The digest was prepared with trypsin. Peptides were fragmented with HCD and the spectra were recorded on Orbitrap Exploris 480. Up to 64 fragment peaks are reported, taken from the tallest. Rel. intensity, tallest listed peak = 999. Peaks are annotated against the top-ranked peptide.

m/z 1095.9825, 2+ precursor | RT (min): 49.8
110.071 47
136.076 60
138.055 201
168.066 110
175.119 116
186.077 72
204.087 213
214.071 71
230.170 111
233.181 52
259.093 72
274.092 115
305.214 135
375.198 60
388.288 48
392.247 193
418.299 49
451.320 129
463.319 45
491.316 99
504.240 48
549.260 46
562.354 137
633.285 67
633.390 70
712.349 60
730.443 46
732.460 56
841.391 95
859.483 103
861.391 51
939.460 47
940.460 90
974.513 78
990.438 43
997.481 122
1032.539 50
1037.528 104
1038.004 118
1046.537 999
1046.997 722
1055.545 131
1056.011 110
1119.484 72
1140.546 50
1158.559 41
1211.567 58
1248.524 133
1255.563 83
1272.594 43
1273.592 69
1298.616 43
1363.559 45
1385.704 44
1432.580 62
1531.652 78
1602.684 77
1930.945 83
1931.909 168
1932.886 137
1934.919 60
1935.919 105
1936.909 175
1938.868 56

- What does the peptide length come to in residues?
  The peptide is 16 residues long.

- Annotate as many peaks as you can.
  y1 +R 175.119; y3 +AE 375.198; y4 +E 504.240; y5 +E 633.285; y7 +VE 861.391; y8 +E 990.438; y9 +E 1119.484; y10 +E 1248.524; y11 +D 1363.559; b1 +[TMTpro]-S 392.247; b2 +V 491.316; b3 +A 562.354; y12-H3PO4 1432.580; y13-H3PO4 1531.652; y14-H3PO4 1602.684; b5-H3PO4 730.443; b7-H3PO4 974.513; a2 463.319; precursor-H3PO4 2+ 1046.997; whole tag 305.214

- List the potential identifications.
  [TMTpro]-SVAVS[Phospho]DEEEVEEEAER [confident, 99%]

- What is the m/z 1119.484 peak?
  The peak at m/z 1119.484 belongs to y9, i.e. the last 9 residues (EEVEEEAER), charge 1+.